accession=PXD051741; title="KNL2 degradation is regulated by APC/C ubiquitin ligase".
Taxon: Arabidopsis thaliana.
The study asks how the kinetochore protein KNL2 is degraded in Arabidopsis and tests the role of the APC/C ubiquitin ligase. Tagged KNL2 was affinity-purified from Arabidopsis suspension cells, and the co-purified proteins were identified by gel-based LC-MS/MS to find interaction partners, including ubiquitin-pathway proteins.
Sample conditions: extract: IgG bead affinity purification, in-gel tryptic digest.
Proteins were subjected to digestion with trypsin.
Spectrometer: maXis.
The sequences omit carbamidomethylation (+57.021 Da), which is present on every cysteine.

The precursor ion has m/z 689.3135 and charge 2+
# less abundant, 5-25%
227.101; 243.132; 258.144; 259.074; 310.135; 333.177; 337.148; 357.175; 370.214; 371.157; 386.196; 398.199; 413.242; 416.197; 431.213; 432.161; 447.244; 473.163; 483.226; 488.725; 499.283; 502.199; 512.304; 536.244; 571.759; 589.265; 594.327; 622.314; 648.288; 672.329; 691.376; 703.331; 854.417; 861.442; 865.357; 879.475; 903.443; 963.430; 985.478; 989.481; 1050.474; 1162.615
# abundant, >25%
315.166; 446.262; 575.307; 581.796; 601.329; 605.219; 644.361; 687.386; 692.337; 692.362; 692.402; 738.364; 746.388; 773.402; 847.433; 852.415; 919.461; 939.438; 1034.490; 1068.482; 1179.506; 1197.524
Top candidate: [Acetyl]-SAQM[Oxidation]EEPETLGK - fairly confident
Mass error: -0.4 ppm; Share of listed intensity explained: 9%; Bonds covered: 3 of 11; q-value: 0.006; Neutral mass: 1376.612 Da; Order not fixed by the main ion series: S1-A2, Q3-E5, P7-K12
Annotation:
* 644.361 = y6
* 773.402 = y7
* 589.265 = y10²⁺
* 605.219 = b5
* 985.478 = y9-CH4SO